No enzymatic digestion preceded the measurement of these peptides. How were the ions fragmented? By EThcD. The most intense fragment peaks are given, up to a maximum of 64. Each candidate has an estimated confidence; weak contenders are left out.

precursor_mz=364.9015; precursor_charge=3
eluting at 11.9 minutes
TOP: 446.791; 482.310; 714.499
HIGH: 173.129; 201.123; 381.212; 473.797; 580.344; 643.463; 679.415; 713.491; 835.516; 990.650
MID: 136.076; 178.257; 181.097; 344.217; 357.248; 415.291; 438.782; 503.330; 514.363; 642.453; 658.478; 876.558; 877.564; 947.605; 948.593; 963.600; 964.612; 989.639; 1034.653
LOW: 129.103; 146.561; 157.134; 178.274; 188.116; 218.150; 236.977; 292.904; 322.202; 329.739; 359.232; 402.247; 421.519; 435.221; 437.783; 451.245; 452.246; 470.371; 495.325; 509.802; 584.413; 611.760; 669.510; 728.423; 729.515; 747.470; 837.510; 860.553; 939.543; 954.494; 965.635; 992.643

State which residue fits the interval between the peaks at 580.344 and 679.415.
Gap of 99.071 observed, consistent with residue mass 99.068 for valine (V).

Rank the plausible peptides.
SLYAKVRKK
Match confidence: firm

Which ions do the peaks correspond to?
y1-H2O (129.103), imm(Y) (136.076), a2 (173.129), b2 (201.123), c2 (218.150), y5²⁺ (329.739), z6²⁺ (357.248), p-NH3³⁺ (359.232), c3 (381.212), z3 (415.291), b4 (435.221), z7²⁺ (438.782), y7²⁺ (446.791), c4-H (451.245), c4 (452.246), b8²⁺ (473.797), c8²⁺ (482.310), z8²⁺ (495.325), y8²⁺ (503.330), z4 (514.363), c5 (580.344), z5 (642.453), z5+H (643.463), y5 (658.478), c6 (679.415), z6 (713.491), z6+H (714.499), y6 (729.515), c7 (835.516), z7 (876.558), z7+H (877.564), c8 (963.600), z8 (989.639), z8+H (990.650)

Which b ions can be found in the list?
b2, b4 and b8.

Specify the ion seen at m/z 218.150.
The m/z 218.150 peak is c2, meaning the first 2 residues (SL), charge 1+.